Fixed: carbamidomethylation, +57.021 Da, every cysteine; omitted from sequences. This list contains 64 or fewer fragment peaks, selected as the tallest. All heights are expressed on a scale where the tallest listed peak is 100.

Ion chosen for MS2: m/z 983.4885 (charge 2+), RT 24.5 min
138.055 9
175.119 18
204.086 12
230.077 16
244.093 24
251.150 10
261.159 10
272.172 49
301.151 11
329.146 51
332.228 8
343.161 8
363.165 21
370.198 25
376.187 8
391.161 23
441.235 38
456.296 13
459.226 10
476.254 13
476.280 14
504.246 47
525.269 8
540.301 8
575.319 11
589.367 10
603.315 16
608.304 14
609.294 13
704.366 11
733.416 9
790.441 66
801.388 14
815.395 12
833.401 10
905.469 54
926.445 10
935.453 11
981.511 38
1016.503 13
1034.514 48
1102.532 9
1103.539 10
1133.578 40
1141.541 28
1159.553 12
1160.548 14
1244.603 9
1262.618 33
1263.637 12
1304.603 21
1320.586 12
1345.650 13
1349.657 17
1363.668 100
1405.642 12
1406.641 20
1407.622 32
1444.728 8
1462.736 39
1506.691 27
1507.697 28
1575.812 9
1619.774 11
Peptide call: GADFLVTEVEN[Deamidated]GGSLGSKKG
Confidence: confident
Molecular formula: C84H136N22O32
Calculated mass: 1964.9691 Da
Explained intensity: 51%
From protein: Pyruvate kinase PKM (PKM, P14618)
Protein positions: 189-208
Protein's organism: Homo sapiens
Fragment assignments:
| m/z | ion |
|---|---|
| 230.077 | int N[Deamidated]GG |
| 244.093 | b3 |
| 261.159 | int FL |
| 332.228 | y3 |
| 363.165 | a4 |
| 376.187 | int DFL |
| 391.161 | b4 |
| 476.280 | y5 |
| 504.246 | b5 |
| 575.319 | a6 |
| 589.367 | y6 |
| 603.315 | b6 |
| 704.366 | b7 |
| 733.416 | y8 |
| 790.441 | y9 |
| 815.395 | b8-H2O |
| 833.401 | b8 |
| 905.469 | y10 |
| 1016.503 | y11-H2O |
| 1034.514 | y11 |
| 1133.578 | y12 |
| 1244.603 | y13-H2O |
| 1262.618 | y13 |
| 1345.650 | y14-H2O |
| 1363.668 | y14 |
| 1444.728 | y15-H2O |
| 1462.736 | y15 |
| 1575.812 | y16 |

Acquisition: Sample organism: Homo sapiens. Sample conditions: run type: fraction series; strain: Hep3B; material: cells; health: hepatocellular carcinoma; method: Q Exactive, data-dependent LC-MS/MS; fraction: fraction 23. The peptide ions were fragmented by HCD.